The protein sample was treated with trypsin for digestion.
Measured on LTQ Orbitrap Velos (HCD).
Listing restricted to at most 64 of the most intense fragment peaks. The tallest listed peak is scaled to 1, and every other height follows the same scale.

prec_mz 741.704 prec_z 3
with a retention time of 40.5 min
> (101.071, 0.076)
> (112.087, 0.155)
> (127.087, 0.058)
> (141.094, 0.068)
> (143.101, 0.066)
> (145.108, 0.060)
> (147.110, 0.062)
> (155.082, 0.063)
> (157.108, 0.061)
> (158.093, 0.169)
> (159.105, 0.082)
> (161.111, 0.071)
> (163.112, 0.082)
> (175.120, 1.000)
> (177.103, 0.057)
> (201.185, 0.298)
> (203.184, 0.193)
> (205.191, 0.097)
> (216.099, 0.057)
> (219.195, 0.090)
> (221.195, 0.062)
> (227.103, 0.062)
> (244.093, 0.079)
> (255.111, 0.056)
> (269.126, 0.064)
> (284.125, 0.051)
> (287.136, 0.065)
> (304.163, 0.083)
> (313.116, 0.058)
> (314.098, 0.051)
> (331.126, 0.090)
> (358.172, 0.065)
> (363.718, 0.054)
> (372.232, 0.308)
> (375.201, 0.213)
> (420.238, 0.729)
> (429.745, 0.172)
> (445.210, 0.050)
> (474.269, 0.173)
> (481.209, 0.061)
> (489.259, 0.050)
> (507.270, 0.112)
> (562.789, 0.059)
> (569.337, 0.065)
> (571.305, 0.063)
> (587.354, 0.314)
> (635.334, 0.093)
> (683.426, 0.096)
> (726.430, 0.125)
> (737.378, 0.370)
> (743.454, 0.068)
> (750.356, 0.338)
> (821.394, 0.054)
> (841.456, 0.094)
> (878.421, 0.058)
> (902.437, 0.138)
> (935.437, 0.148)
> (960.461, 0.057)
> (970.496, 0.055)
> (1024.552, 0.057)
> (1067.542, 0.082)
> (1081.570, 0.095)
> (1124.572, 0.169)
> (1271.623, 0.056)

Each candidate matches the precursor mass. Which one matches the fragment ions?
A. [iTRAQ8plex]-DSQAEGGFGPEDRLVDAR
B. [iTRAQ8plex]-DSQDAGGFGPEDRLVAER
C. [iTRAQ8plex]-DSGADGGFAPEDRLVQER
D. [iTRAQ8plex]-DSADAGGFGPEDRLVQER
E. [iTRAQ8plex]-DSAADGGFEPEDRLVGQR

Candidate B.

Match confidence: 99%
Fragment assignments:
175.120 y1
304.163 y2
375.201 y3
474.269 y4
587.354 y5
743.454 y6
372.232 y6 2+
429.745 y7 2+
571.305 y10 2+
737.378 y14 2+
902.437 y17 2+
420.238 b1
507.270 b2
635.334 b3
750.356 b4
821.394 b5
878.421 b6
935.437 b7
157.108 y1-H2O
158.093 y1-NH3
287.136 y2-NH3
358.172 y3-NH3
569.337 y5-H2O
726.430 y6-NH3
363.718 y6-NH3 2+
841.456 y7-NH3
970.496 y8-NH3
1067.542 y9-NH3
1124.572 y10-NH3
562.789 y10-NH3 2+
489.259 b2-H2O
127.087 int GP-CO
155.082 int GP
216.099 int SQ
227.103 int PE
244.093 int QD
284.125 int GPE
313.116 int SQD-H2O
331.126 int SQD
101.071 Imm-Q
112.087 Imm-R-NH3